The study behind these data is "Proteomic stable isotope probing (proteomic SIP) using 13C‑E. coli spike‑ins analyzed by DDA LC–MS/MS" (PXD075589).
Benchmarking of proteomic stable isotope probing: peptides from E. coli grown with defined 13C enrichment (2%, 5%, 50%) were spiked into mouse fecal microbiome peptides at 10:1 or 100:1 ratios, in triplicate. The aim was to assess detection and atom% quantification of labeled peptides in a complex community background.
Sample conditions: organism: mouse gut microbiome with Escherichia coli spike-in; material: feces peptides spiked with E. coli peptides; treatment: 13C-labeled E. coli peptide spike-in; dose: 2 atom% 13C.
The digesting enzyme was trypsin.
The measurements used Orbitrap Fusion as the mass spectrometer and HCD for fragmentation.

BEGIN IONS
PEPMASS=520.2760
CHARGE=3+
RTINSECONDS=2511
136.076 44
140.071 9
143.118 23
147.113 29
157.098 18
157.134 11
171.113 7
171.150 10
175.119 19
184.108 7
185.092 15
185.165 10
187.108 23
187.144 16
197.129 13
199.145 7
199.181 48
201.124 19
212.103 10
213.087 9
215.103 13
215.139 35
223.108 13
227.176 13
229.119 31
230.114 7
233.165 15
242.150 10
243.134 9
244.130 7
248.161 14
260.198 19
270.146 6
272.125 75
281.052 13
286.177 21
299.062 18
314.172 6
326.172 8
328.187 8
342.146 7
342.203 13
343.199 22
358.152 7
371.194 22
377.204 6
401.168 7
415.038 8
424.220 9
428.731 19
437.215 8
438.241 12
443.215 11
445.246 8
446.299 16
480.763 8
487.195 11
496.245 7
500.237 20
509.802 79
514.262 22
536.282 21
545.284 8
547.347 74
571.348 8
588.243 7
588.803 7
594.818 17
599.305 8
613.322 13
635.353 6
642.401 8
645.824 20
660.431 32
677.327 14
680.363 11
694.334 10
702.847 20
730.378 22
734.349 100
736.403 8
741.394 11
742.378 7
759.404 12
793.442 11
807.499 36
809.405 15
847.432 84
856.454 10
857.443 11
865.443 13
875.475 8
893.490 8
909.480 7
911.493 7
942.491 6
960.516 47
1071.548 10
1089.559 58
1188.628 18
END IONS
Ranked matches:
#1 VGDVVEIIGYHETK, 99%
Modified residues: none; Elemental formula: C70H111N17O23; Calculated mass: 1557.8039 Da; Precursor error: +1.5 ppm; Matched intensity: 41%; Cleavages seen: 13 of 13; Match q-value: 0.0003; Order not shown by the fragments: none
Assignments: 147.113 y1 | 248.161 y2 | 377.204 y3 | 514.262 y4 | 677.327 y5 | 734.349 y6 | 847.432 y7 | 424.220 y7^2+ | 960.516 y8 | 480.763 y8^2+ | 1089.559 y9 | 545.284 y9^2+ | 1188.628 y10 | 594.818 y10^2+ | 730.378 y13^2+ | 157.098 b2 | 272.125 b3 | 371.194 b4 | 599.305 b6 | 1071.548 y9-18 | 536.282 y9-18^2+ | 635.353 y11-18^2+ | 244.130 a3 | 343.199 a4 | 314.172 int(DVV) | 328.187 int(VVE) | 342.203 int(VEI) | 358.152 int(GYH) | 443.215 int(DVVE) | 487.195 int(GYHE) | 136.076 imm. Y
Likely interfering peptide: QTFITSVIK (2+), giving 230.114 b2 | 260.198 y2 | 446.299 y4 | 547.347 y5 | 660.431 y6 | 807.499 y7